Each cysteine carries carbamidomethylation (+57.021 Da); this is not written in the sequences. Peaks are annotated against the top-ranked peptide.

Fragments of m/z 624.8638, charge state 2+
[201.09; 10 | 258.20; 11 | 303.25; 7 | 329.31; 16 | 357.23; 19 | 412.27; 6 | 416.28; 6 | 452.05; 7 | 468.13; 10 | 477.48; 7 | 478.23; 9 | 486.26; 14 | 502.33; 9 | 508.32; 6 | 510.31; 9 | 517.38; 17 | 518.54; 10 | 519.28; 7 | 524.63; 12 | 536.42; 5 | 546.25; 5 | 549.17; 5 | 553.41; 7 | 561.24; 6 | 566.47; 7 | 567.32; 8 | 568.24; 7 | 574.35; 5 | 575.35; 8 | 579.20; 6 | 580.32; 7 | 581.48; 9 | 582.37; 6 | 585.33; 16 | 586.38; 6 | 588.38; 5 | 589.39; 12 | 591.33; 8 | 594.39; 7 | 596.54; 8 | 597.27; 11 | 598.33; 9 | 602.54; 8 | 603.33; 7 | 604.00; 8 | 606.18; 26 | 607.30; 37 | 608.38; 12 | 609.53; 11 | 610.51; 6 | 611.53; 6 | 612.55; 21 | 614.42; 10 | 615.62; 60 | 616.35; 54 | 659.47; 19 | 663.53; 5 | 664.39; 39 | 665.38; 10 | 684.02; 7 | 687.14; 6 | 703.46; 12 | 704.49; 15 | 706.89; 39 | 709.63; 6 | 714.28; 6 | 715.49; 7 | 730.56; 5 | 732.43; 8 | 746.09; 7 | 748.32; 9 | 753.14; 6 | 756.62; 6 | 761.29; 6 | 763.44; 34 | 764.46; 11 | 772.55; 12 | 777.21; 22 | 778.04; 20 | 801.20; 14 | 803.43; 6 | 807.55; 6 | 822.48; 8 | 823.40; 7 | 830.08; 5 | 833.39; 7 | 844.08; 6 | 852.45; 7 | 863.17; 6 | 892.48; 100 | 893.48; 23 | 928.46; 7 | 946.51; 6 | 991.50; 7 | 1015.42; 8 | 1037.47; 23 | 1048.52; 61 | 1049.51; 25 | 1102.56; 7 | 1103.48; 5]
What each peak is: 303.25 y3, 416.28 y4, 517.38 y5, 664.39 y6, 763.44 y7, 892.48 y8, 991.50 y9, 1048.52 y10, 581.48 y11^2, 201.09 b2, 258.20 b3, 357.23 b4, 486.26 b5, 585.33 b6, 732.43 b7, 833.39 b8, 946.51 b9, 1102.56 b11, 567.32 b6-18, 714.28 b7-18, 928.46 b9-18, 329.31 a4, 615.62 precursor-18^2, 586.38 b6 13C, 665.38 y6 13C, 764.46 y7 13C, 893.48 y8 13C, 1049.51 y10 13C, 1103.48 b11 13C
Peptide candidates:
1. SLGVEVFTLGVK [98%]
PTMs: none | Precursor error: +0.4 ppm | Matched intensity: 43% | Cleavages seen: 10 of 11 | Residues whose order the peaks leave open: G10-V11

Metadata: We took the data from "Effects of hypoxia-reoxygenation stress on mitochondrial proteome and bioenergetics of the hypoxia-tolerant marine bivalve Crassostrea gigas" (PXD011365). Taxon: Magallana gigas. Sample conditions: material: gill mitochondria; extract: phosphoprotein-enriched mitochondrial proteins. The enzyme used for digestion was trypsin. Expect fragment mass errors of up to 0.5 m/z.